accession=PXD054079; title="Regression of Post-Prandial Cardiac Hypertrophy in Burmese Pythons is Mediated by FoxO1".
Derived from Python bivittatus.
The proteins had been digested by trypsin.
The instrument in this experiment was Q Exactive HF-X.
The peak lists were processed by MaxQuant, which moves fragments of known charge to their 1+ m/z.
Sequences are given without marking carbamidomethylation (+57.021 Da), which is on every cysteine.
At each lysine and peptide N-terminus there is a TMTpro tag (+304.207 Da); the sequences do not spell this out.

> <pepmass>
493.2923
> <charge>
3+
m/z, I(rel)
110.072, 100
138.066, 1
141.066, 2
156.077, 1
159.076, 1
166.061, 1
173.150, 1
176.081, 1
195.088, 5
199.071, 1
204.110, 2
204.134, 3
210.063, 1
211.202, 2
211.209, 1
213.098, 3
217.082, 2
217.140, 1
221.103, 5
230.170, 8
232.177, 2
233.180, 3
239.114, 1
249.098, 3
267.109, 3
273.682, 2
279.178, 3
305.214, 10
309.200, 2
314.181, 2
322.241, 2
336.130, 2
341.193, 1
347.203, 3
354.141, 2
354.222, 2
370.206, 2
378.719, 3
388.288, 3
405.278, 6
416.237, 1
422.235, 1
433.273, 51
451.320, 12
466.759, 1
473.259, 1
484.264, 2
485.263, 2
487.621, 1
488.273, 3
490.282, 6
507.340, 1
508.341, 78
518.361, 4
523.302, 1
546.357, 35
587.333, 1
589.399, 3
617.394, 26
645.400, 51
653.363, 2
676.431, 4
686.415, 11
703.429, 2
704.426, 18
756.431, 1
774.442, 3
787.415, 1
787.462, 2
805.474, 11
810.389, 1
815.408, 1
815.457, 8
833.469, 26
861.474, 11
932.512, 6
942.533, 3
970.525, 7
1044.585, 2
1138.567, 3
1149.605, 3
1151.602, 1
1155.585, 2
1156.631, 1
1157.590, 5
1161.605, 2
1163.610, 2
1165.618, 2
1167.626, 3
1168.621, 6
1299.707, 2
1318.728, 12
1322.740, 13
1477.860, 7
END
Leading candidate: QLASEHGK
Posterior probability: 0.99
Elemental formula: C52[13C]14H110N14[15N]4O19 | Calculated monoisotopic mass: 1476.8546 Da | Mass error: +0.3 ppm | Intensity explained: 78% | From protein: Electron transfer flavoprotein-ubiquinone oxidoreductase (ETFDH, A0A9F2R5J8) | Taxon: Python bivittatus | Neutral mass: 1476.855 Da | Residues the ladder does not order: none
Fragment annotation: 110.072 immonium H, 508.341 y2, 433.273 b1, 645.400 y3, 546.357 b2, 617.394 b3, 833.469 b5, 704.426 b4, 451.320 y1, 805.474 a5, 861.474 y5, 686.415 b4-H2O, 305.214 cleaved tag, 815.457 b5-H2O, 970.525 b6, 1477.860 precursor, 405.278 a1, 932.512 y6, 195.088 int(HG), 518.361 a2, 676.431 a4, 942.533 a6, 774.442 y4, 267.109 int(EH), 249.098 int(EH-H2O), 589.399 a3, 378.719 y4-H2O^2, 336.130 int(SEH-H2O), 354.141 int(SEH), 217.082 int(SE), 141.066 int(AS-H2O), 199.071 int(SE-H2O), 523.302 y7^2, 756.431 y4-H2O, 239.114 int(EH-CO), 487.621 precursor-NH3^3, 466.759 y6^2, 159.076 int(AS), 422.235 y5-H2O^2